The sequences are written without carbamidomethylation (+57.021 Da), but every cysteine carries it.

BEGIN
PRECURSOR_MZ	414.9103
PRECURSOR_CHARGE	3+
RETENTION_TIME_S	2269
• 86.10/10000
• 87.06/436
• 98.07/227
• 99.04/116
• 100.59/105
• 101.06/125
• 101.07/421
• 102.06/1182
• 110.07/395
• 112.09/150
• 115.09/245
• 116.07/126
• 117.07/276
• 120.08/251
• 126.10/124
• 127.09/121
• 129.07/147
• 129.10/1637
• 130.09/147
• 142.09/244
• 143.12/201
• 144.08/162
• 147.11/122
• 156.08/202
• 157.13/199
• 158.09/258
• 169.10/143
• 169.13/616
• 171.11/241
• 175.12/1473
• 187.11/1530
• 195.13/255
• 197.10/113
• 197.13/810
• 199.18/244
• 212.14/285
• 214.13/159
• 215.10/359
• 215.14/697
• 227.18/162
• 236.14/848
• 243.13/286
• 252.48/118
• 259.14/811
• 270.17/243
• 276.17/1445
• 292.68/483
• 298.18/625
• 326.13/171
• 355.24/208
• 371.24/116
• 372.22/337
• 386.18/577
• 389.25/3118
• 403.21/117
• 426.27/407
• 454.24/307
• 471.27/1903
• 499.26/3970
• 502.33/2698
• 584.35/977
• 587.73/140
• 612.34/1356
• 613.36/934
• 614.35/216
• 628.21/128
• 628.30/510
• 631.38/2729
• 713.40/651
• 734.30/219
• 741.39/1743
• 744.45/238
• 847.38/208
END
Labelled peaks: 86.10 [L/I immonium] | 499.26 [b5+] | 389.25 [y3+] | 631.38 [y5+] | 502.33 [y4+] | 471.27 [a5+] | 741.39 [b7+] | 175.12 [y1+] | 276.17 [y2+] | 612.34 [b6+] | 102.06 [E immonium] | 584.35 [a6+] | 613.36 [y5-H2O+] | 259.14 [y2-NH3+] | 197.13 [internal LT-H2O] | 215.14 [internal LT] | 713.40 [a7+] | 386.18 [b4+] | 372.22 [y3-NH3+] | 243.13 [internal IE] | 158.09 [y1-NH3+] | 195.13 [y3++] | 199.18 [internal LI-CO] | 171.11 [internal GL] | 614.35 [y5-NH3+] | 156.08 [b3-H2O++] | 143.12 [internal GL-CO] | 227.18 [internal LI] | 214.13 [b2+] | 112.09 [R-NH3 immonium] | 371.24 [y3-H2O+] | 197.10 [b2-NH3+]
Proposed peptide: GRDGLIEILTR
Estimated probability: 99%
Competing matches: -
Monoisotopic mass: 1241.7092 Da
Intensity explained: 75%
Bonds covered: 8 of 10
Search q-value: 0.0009
Source protein: Asp23/Gls24 family envelope stress response protein (HMP0721_2083, E6MJ98)
Residues: 59-69
Protein's organism: Pseudoramibacter alactolyticus
Neutral mass: 1241.709 Da
Order not shown by the fragments: G1-R2, D3-G4

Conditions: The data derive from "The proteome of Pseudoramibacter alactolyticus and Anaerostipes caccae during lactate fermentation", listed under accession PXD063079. The study's record names Anaerostipes caccae and Pseudoramibacter alactolyticus. Conditions of this sample: material: cells; time: mid-exponential phase. Cleaved with trypsin. Instrument: Q Exactive; fragmentation: HCD.